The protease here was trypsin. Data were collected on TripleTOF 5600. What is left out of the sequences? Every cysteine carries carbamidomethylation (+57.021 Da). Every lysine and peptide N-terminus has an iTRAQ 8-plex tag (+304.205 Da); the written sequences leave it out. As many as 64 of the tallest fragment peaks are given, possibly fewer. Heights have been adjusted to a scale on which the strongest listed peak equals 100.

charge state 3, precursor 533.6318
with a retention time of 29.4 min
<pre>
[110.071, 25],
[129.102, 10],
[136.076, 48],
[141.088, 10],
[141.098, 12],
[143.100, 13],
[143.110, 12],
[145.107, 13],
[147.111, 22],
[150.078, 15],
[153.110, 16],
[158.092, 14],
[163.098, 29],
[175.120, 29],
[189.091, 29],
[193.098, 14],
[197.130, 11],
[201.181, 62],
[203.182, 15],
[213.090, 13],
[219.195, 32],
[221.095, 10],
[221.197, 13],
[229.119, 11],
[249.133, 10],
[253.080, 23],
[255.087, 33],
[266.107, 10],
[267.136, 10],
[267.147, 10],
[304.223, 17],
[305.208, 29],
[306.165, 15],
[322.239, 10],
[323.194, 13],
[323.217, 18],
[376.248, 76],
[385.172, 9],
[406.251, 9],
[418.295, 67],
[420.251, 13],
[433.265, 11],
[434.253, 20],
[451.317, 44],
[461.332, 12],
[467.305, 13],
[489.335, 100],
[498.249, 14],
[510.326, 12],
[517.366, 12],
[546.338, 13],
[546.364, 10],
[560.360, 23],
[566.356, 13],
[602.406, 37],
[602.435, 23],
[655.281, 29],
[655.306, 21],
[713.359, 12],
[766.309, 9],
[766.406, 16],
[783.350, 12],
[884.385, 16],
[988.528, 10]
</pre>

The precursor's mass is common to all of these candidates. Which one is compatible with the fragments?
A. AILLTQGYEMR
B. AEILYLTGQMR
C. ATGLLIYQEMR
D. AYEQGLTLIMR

Candidate A: AILLTQGYEMR. b and y ion matches: 7 for A, 3 for B, 3 for C and 3 for D.

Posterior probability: 0.99
Peak assignments:
b_2: 489.34
b_1: 376.25
immonium Y: 136.08
y_1: 175.12
y_5: 655.28
y_7: 884.39
y_2: 306.17
y_1-NH3: 158.09
y_6: 783.35
a_2: 461.33
y_6-NH3: 766.31